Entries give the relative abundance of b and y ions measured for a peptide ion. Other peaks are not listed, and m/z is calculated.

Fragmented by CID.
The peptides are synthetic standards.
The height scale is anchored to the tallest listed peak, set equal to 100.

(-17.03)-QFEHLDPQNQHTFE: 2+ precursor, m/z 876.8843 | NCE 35
396.177	1	y3
525.209	21	b4
533.235	5	y4
610.770	7	b10 2+
638.293	14	b5
661.294	2	y5
679.300	13	b11 2+
683.313	6	y11 2+
729.823	23	b12 2+
747.834	2	y12 2+
753.320	100	b6
775.337	4	y6
803.358	15	b13 2+
821.368	2	y13 2+
850.373	6	b7
978.432	6	b8
1000.448	77	y8
1092.474	5	b9
1115.475	14	y9
1220.533	13	b10
1228.559	4	y10
1357.592	4	b11

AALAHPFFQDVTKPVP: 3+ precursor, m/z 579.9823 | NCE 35
232.634	1	b5 2+
312.192	1	y3
320.705	1	y6 2+
327.203	2	b4
378.219	1	y7 2+
428.229	4	b8 2+
440.287	4	y4
442.248	3	y8 2+
464.262	1	b5
492.259	14	b9 2+
515.782	5	y9 2+
541.334	15	y5
549.772	16	b10 2+
561.314	11	b6
599.306	8	b11 2+
637.843	2	y11 2+
640.403	6	y6
649.830	3	b12 2+
706.372	2	y12 2+
713.878	3	b13 2+
741.891	4	y13 2+
755.430	8	y7
762.404	3	b14 2+
798.433	8	y14 2+
811.938	100	b15 2+
855.451	2	b8
883.488	1	y8
983.510	1	b9
1098.537	2	b10
1197.605	1	b11

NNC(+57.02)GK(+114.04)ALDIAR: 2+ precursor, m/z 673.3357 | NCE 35
229.093	7	b2
246.156	12	y2
329.698	4	y6 2+
344.645	3	b5 2+
359.240	27	y3
380.164	2	b6 2+
389.124	15	b3
436.706	2	b7 2+
446.145	3	b4
450.767	5	y7 2+
474.267	48	y4
479.277	2	y8 2+
494.219	10	b8 2+
550.761	28	b9 2+
559.293	42	y9 2+
586.280	8	b10 2+
587.351	49	y5
616.314	100	y10 2+
658.388	92	y6
688.283	11	b5
759.320	12	b6
872.404	28	b7
900.526	13	y7
957.548	48	y8
987.431	14	b8
1100.515	13	b9
1117.578	12	y9
1171.552	6	b10
1231.621	2	y10

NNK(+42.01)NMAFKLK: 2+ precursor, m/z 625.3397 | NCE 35
229.093	7	b2
260.197	33	y2
322.645	1	b5 2+
358.163	3	b6 2+
388.292	29	y3
399.199	39	b3
495.745	10	b8 2+
511.297	40	y8 2+
513.242	9	b4
535.360	39	y4
552.287	8	b9 2+
568.318	64	y9 2+
606.397	45	y5
644.282	16	b5
715.319	14	b6
737.438	37	y6
851.481	100	y7
862.388	21	b7
990.483	13	b8
1021.586	48	y8
1103.567	53	b9

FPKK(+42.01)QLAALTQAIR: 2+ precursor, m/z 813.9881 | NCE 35
245.128	2	b2
288.203	3	y2
359.240	7	y3
373.223	8	b3
386.737	1	y7 2+
428.258	2	b7 2+
463.777	1	b8 2+
478.798	2	y9 2+
487.299	8	y4
542.827	2	y10 2+
543.329	18	b4
570.842	5	b10 2+
588.346	29	y5
627.880	7	y11 2+
670.390	4	b12 2+
671.388	14	b5
691.928	100	y12 2+
701.430	29	y6
740.454	52	y13 2+
772.468	75	y7
784.472	24	b6
843.505	42	y8
855.509	18	b7
926.546	17	b8
956.589	30	y9
1039.630	13	b9
1084.647	54	y10
1140.678	7	b10
1254.753	30	y11
1268.736	8	b11
1339.773	4	b12
1382.848	9	y12
1452.857	12	b13

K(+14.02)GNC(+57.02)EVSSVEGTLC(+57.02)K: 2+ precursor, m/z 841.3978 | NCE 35
307.143	47	y2
314.182	4	b3
395.182	1	b7 2+
403.707	3	y7 2+
420.228	25	y3
438.698	2	b8 2+
447.223	4	y8 2+
474.213	9	b4
488.232	3	b9 2+
521.275	5	y4
540.274	2	y10 2+
552.753	10	b10 2+
578.297	73	y5
581.264	8	b11 2+
603.255	29	b5
604.795	3	y11 2+
631.788	10	b12 2+
684.810	5	y12 2+
688.330	7	b13 2+
702.324	48	b6
707.339	44	y6
741.832	3	y13 2+
768.345	9	b14 2+
770.343	6	y14 2+
789.356	28	b7
806.408	19	y7
876.388	17	b8
893.440	17	y8
975.456	71	b9
980.472	42	y9
1079.540	19	y10
1104.499	100	b10
1161.521	18	b11
1208.583	14	y11
1262.568	41	b12
1368.613	4	y12
1375.652	67	b13
1482.656	5	y13
1535.683	17	b14
1539.678	6	y14

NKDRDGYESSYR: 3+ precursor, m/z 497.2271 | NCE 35
175.119	6	y1
213.111	1	y3 2+
256.627	3	y4 2+
257.640	3	b4 2+
315.154	6	b5 2+
321.148	3	y5 2+
338.182	12	y2
343.664	3	b6 2+
358.172	3	b3
402.680	7	y6 2+
425.214	88	y3
431.190	3	y7 2+
488.704	1	y8 2+
489.717	51	b8 2+
512.246	100	y4
514.273	6	b4
533.233	12	b9 2+
566.755	12	y9 2+
576.749	3	b10 2+
624.268	13	y10 2+
629.300	7	b5
641.289	51	y5
658.281	3	b11 2+
686.322	6	b6
688.315	69	y11 2+
804.352	1	y6
849.385	10	b7
861.374	3	y7
978.428	1	b8

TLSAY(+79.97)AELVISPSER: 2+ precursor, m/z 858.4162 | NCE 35
391.194	1	y3
488.246	31	y4
515.282	1	y9 2+
575.278	100	y5
616.238	3	b5
687.275	3	b6
688.362	51	y6
707.834	2	y12 2+
751.350	7	y13 2+
787.431	31	y7
807.892	2	y14 2+
816.318	5	b7
900.515	9	y8
929.402	12	b8
1028.470	26	b9
1029.557	11	y9
1100.595	5	y10
1141.554	43	b10
1228.586	16	b11
1343.624	4	y11
1414.661	2	y12
1501.693	1	y13
1541.714	1	b14

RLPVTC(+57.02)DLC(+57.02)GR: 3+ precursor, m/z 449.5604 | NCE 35
175.119	6	y1
184.126	1	b3 2+
196.589	4	y3 2+
232.140	13	y2
233.660	1	b4 2+
253.131	15	y4 2+
270.192	7	b2
284.184	15	b5 2+
310.645	10	y5 2+
364.200	14	b6 2+
367.245	3	b3
390.660	35	y6 2+
392.171	61	y3
421.713	29	b7 2+
441.184	100	y7 2+
466.314	29	b4
478.255	54	b8 2+
490.718	2	y8 2+
505.255	22	y4
539.244	2	y9 2+
558.270	12	b9 2+
567.361	22	b5
586.781	3	b10 2+
595.786	3	y10 2+
620.282	38	y5
727.392	6	b6
780.313	11	y6
842.419	9	b7
955.503	2	b8